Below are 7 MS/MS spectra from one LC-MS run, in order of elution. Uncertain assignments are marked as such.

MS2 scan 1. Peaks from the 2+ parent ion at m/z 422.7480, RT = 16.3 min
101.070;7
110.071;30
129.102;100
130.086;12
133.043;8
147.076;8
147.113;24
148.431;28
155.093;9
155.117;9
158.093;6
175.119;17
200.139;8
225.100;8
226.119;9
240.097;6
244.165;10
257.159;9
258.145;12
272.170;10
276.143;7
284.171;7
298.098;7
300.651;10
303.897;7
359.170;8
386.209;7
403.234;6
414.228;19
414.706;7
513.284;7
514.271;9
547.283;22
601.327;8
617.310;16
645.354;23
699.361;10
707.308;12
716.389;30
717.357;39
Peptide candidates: {"KALEQQK": "fairly confident"}
Modified residues: none
Molecular formula: C36H65N11O12
Ions assigned:
101.070;7 <immonium Q>
110.071;30 <none>
129.102;100 <y1-H2O+>
130.086;12 <y1-NH3+>
133.043;8 <none>
147.076;8 <none>
147.113;24 <y1+>
148.431;28 <none>
155.093;9 <none>
155.117;9 <none>
158.093;6 <none>
175.119;17 <none>
200.139;8 <b2+>
225.100;8 <none>
226.119;9 <none>
240.097;6 <none>
244.165;10 <none>
257.159;9 <y2-H2O+>
258.145;12 <y2-NH3+>
272.170;10 <none>
276.143;7 <none>
284.171;7 <none>
298.098;7 <none>
300.651;10 <none>
303.897;7 <none>
359.170;8 <none>
386.209;7 <none>
403.234;6 <none>
414.228;19 <none>
414.706;7 <none>
513.284;7 <none>
514.271;9 <none>
547.283;22 <none>
601.327;8 <none>
617.310;16 <none>
645.354;23 <y5+>
699.361;10 <y6-NH3+>
707.308;12 <none>
716.389;30 <y6+>
717.357;39 <none>

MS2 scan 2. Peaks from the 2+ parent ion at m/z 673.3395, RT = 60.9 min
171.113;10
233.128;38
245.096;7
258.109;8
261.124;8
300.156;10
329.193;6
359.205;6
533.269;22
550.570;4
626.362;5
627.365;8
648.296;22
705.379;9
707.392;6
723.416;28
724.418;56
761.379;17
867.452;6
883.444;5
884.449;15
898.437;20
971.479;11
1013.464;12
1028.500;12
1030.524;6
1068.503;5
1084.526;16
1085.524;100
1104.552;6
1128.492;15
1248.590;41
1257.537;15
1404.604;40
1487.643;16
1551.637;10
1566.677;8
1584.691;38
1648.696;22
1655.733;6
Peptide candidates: unidentified
Part of the spectrum fits: LGEAPM[Oxidation]FEDDHLDSSPSR, charge 3, m/z 673.63; its peaks: 171.11 b2+; 300.16 b3+; 359.21 y3+; 533.27 y5+; 648.30 y6+; 761.38 y7+; 898.44 y8+; 1013.46 y9+; 1128.49 y10+; 1257.54 y11+; 1404.60 y12+; 1551.64 y13+; 1648.70 y14+

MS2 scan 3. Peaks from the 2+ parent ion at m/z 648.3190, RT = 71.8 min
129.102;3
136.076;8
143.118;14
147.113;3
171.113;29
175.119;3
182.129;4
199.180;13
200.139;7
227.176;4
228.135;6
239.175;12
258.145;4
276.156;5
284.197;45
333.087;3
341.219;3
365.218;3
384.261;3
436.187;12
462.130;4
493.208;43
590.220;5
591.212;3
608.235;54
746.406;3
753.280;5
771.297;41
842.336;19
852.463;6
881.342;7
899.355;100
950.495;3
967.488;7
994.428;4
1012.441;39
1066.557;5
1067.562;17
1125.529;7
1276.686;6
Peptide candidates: {"GLIDENTQMFK": "tentative"}
Ions assigned:
129.102;3 <y1-H2O+>
136.076;8 <none>
143.118;14 <a2+>
147.113;3 <y1+>
171.113;29 <b2+>
175.119;3 <none>
182.129;4 <none>
199.180;13 <none>
200.139;7 <none>
227.176;4 <none>
228.135;6 <none>
239.175;12 <none>
258.145;4 <none>
276.156;5 <none>
284.197;45 <b3+>
333.087;3 <none>
341.219;3 <none>
365.218;3 <none>
384.261;3 <none>
436.187;12 <none>
462.130;4 <none>
493.208;43 <none>
590.220;5 <none>
591.212;3 <none>
608.235;54 <none>
746.406;3 <none>
753.280;5 <none>
771.297;41 <none>
842.336;19 <none>
852.463;6 <none>
881.342;7 <none>
899.355;100 <none>
950.495;3 <none>
967.488;7 <none>
994.428;4 <y8-H2O+>
1012.441;39 <y8+>
1066.557;5 <none>
1067.562;17 <none>
1125.529;7 <y9+>
1276.686;6 <none>

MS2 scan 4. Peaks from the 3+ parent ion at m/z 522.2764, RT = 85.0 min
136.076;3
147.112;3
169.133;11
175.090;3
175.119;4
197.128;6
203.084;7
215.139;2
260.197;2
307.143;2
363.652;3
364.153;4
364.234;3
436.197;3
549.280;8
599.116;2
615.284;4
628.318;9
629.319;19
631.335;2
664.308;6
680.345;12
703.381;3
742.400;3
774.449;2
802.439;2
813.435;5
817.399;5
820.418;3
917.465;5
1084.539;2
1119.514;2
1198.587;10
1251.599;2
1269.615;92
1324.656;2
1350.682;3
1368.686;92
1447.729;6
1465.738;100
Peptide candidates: no confident match

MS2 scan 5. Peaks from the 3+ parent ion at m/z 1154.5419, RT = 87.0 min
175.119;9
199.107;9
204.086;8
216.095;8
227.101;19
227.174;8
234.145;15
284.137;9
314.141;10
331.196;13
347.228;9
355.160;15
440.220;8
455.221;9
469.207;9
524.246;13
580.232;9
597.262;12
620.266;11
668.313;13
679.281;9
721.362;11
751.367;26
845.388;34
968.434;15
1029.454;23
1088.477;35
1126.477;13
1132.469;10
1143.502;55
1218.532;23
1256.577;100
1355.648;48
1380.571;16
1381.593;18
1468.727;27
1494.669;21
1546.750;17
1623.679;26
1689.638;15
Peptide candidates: no confident match

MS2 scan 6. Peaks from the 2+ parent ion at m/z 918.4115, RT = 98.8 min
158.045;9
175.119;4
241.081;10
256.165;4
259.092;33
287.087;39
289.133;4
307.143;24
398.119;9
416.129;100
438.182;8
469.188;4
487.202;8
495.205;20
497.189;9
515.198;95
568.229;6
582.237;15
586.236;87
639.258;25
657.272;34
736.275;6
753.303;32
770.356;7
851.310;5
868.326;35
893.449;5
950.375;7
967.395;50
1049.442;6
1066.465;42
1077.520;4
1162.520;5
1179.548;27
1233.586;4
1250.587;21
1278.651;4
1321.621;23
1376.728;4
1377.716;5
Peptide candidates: none found

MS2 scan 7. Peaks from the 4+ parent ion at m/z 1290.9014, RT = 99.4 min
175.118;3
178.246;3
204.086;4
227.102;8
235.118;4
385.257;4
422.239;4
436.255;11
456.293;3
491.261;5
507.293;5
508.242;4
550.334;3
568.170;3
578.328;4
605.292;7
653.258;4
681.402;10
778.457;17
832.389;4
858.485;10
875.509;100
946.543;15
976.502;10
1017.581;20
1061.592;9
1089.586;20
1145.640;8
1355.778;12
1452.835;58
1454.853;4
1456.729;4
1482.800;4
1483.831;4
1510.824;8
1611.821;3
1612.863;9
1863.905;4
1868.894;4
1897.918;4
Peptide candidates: no confident match

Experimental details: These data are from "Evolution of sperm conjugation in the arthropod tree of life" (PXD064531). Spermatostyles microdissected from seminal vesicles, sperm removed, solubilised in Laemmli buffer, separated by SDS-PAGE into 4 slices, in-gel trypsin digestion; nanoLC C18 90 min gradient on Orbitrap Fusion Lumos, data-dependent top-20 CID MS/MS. Sample details: organism: Cuerna striata; material: spermatostyles (pooled from several males); extract: SDS-PAGE gel slice, in-gel tryptic digest; fraction: gel slice 2. Digested with trypsin. Run on Orbitrap Fusion Lumos.